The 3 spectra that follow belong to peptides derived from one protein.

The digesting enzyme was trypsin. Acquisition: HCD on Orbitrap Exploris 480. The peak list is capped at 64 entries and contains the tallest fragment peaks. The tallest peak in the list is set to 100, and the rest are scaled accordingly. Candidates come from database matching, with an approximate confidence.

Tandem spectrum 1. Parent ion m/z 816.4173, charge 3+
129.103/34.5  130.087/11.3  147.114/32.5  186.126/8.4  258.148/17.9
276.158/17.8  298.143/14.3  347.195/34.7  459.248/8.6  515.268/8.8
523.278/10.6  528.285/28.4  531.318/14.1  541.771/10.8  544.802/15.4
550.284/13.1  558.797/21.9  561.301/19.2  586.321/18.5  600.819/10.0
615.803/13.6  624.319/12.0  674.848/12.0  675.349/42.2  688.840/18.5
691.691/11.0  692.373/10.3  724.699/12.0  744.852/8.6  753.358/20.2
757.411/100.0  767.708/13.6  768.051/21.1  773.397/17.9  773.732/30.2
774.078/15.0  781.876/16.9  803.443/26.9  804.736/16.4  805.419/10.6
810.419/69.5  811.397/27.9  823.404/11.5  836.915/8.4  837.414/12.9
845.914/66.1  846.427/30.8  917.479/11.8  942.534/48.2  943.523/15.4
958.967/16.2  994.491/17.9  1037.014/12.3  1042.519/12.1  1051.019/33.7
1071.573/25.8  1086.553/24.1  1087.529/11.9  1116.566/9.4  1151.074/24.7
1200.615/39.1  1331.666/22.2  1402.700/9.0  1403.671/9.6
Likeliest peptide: EREIFKNQAMEEGKPEAIAEK - 0.99
Peak labels: y1-H2O+ at 129.103; y1-NH3+ at 130.087; y1+ at 147.114; internal GK at 186.126; y2-H2O+ at 258.148; y2+ at 276.158; internal PEA at 298.143; y3+ at 347.195; b7++ at 459.248; b8++ at 523.278; b4+ at 528.285; y5+ at 531.318; b9-NH3++ at 550.284; b9++ at 558.797; y11++ at 600.819; b10-NH3++ at 615.803; b10++ at 624.319; b5+ at 675.349; b11++ at 688.840; b12-NH3++ at 744.852; b12++ at 753.358; y7+ at 757.411; b13++ at 781.876; b6+ at 803.443; prec-H2O+++ at 810.419; b14-H2O++ at 836.915; b14-NH3++ at 837.414; b14++ at 845.914; b7+ at 917.479; y9+ at 942.534; b16++ at 958.967; b17++ at 994.491; b18-NH3++ at 1042.519; b18++ at 1051.019; y10+ at 1071.573; b19++ at 1086.553; b20++ at 1151.074; y11+ at 1200.615; y12+ at 1331.666; y13+ at 1402.700

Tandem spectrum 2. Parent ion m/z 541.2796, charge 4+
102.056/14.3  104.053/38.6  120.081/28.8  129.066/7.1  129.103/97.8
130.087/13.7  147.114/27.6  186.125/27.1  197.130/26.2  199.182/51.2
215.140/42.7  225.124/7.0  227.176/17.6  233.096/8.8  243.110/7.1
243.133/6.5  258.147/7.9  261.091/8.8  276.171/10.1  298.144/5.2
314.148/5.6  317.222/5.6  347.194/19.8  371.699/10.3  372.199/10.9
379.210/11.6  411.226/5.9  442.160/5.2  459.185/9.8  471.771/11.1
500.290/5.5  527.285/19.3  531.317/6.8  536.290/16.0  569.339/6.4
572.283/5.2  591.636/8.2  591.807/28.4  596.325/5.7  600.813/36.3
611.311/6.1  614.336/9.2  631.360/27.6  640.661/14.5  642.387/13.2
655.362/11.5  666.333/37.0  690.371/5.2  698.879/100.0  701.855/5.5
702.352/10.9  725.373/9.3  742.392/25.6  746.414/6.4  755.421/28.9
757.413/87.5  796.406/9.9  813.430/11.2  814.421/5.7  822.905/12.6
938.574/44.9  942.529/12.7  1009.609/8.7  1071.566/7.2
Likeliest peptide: EIFKNQAMEEGKPEAIAEK - 0.99
Peak labels: a1+ at 102.056; imm(M) at 104.053; imm(F) at 120.081; y1-H2O+ at 129.103; y1-NH3+ at 130.087; y1+ at 147.114; internal GK at 186.125; a2+ at 215.140; b2-H2O+ at 225.124; internal ME-CO at 233.096; internal NQ at 243.110; b2+ at 243.133; y2-H2O+ at 258.147; internal ME at 261.091; internal FK at 276.171; internal PEA at 298.144; internal NQA at 314.148; y3+ at 347.194; b6-H2O++ at 371.699; y7++ at 379.210; internal PEAI at 411.226; y9++ at 471.771; b4-H2O+ at 500.290; y10-H2O++ at 527.285; y5+ at 531.317; y10++ at 536.290; y16+++ at 591.636; y11-H2O++ at 591.807; y11++ at 600.813; internal PEAIAE at 611.311; b5-H2O+ at 614.336; y17+++ at 640.661; y12++ at 666.333; y13++ at 701.855; b6-H2O+ at 742.392; y7+ at 757.413; b7-H2O+ at 813.430; b7-NH3+ at 814.421; y15++ at 822.905; y9+ at 942.529; y10+ at 1071.566
Looks chimeric with: ILSGDQAPAKPLDAVK (3+), giving b2+ at 227.176; y3+ at 317.222; y6+ at 642.387; y9+ at 938.574; y10+ at 1009.609

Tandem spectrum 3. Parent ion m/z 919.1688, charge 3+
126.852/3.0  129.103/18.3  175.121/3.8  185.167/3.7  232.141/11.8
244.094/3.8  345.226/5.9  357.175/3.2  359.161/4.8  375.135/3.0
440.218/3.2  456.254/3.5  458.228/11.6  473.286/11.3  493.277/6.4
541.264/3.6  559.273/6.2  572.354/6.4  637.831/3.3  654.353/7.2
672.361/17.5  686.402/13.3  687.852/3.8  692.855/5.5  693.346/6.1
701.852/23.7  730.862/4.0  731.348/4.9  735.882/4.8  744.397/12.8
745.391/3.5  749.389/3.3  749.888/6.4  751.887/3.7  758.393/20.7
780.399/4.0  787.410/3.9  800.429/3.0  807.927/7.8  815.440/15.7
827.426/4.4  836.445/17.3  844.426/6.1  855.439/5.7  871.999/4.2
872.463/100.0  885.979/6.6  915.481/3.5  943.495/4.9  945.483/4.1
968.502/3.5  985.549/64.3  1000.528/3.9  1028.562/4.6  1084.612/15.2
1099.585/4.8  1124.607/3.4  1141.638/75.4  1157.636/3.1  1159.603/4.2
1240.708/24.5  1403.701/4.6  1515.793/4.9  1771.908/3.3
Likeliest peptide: DDKVTIKDLMNELVGVIGENVQIGR - 0.99
Peak labels: y1+ at 175.121; y2+ at 232.141; internal NE at 244.094; y3+ at 345.226; b3+ at 359.161; internal MNE at 375.135; b4-H2O+ at 440.218; y4-NH3+ at 456.254; b4+ at 458.228; y4+ at 473.286; y9++ at 493.277; b5-H2O+ at 541.264; b5+ at 559.273; y5+ at 572.354; b6-H2O+ at 654.353; b6+ at 672.361; y6+ at 686.402; b12-H2O++ at 692.855; b12-NH3++ at 693.346; b12++ at 701.852; b13-H2O++ at 749.389; b13-NH3++ at 749.888; b13++ at 758.393; b14++ at 807.927; y7+ at 815.440; b15-H2O++ at 827.426; b15++ at 836.445; y8-NH3+ at 855.439; y8+ at 872.463; b16++ at 885.979; b8+ at 915.481; y9+ at 985.549; b9+ at 1028.562; y10+ at 1084.612; y11-NH3+ at 1124.607; y11+ at 1141.638; b10+ at 1159.603; y12+ at 1240.708; b13+ at 1515.793

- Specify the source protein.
  Elongation factor Ts (tsf, A0A4V0YQI2, Solidesulfovibrio carbinolicus).

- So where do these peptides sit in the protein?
  EREIFKNQAMEEGKPEAIAEK (123-143), EIFKNQAMEEGKPEAIAEK (125-143), DDKVTIKDLMNELVGVIGENVQIGR (166-190).

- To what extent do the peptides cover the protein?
  46 of the 200 residues, or 23%.